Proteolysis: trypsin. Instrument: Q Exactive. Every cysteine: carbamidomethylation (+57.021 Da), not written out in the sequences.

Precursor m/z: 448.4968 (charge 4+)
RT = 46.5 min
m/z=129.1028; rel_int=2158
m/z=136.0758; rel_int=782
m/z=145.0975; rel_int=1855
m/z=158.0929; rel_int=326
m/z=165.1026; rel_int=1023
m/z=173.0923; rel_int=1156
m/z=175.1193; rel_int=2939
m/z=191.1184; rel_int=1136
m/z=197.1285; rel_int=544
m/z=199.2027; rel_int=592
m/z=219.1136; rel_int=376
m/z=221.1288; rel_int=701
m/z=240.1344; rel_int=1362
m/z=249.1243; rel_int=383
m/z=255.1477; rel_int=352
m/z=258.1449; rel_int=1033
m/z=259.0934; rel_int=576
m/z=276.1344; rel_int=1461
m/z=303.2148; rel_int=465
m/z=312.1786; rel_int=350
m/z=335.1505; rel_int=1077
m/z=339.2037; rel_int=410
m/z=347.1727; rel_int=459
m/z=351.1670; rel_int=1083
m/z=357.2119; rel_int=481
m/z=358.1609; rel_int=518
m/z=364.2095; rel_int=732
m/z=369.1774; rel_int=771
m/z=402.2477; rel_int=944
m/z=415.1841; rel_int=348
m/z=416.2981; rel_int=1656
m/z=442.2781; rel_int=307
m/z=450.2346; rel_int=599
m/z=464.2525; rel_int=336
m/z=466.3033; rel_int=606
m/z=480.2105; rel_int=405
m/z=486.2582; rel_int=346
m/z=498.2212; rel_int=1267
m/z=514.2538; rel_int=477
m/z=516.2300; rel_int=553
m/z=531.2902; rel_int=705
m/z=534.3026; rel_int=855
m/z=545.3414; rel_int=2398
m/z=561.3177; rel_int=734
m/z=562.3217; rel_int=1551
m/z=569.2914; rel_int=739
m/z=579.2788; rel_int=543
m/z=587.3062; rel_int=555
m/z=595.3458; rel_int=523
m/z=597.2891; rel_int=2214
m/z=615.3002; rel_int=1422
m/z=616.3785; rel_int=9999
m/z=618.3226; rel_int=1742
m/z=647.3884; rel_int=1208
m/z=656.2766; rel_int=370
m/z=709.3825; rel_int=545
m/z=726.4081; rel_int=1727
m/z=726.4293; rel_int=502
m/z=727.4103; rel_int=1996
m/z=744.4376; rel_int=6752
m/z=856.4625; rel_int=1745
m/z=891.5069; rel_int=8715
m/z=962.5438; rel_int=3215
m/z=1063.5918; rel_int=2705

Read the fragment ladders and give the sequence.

Charge 4+ and m/z 448.4968 put the neutral mass of the precursor at 1789.958 Da.

Stepping through the y ions from the C-terminus, beginning from water plus a proton (19.018):
y1 175.1193: +156.1015 = R
y2 303.2148: +128.0955 = K
y3 416.2981: +113.0833 = L/I
y4 545.3414: +129.0433 = E
y5 616.3785: +71.0371 = A
y6 744.4376: +128.0591 = Q
y7 891.5069: +147.0693 = F
y8 962.5438: +71.0369 = A
y9 1063.5918: +101.0480 = T
Between the last y ion and the whole peptide (MH+): 727.37 = an unresolved gap

b ions, from the N-terminus, starting at a proton (1.007):
b2 258.1449: +257.1376 = tentatively E + K, or R + T, order unknown
b4 516.2300: +258.0851 = perhaps E + E
b5 615.3002: +99.0702 = V

Across the two ladders, b 615.3002 to the complement of y 1063.5918: 113.08 = L/I

Putting the steps together: [gap 257.1376][gap 258.0851]VLTAFQAELKR. This is not a full sequence. I and L are not distinguished.

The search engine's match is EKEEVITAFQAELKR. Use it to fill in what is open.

257.1376: EK, 257.138 by calculation
258.0851: EE, 258.085 by calculation
The whole peptide comes to 1789.957 Da, against 1789.958 measured.

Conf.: 99%
Identified fragments: 145.0975 -> int. TA-CO, 158.0929 -> y1-NH3, 173.0923 -> int. TA, 175.1193 -> y1, 191.1184 -> int. AF-CO, 219.1136 -> int. AF, 240.1344 -> b2-H2O, 258.1449 -> b2, 259.0934 -> int. EE, 276.1344 -> int. FQ, 303.2148 -> y2, 347.1727 -> int. AFQ, 358.1609 -> int. EEV, 364.2095 -> y6-NH3^2, 369.1774 -> b3-H2O, 416.2981 -> y3, 486.2582 -> int. KEEV, 498.2212 -> b4-H2O, 516.2300 -> b4, 545.3414 -> y4, 587.3062 -> a5, 597.2891 -> b5-H2O, 615.3002 -> b5, 616.3785 -> y5, 726.4293 -> y6-H2O, 727.4103 -> y6-NH3, 744.4376 -> y6, 891.5069 -> y7, 962.5438 -> y8, 1063.5918 -> y9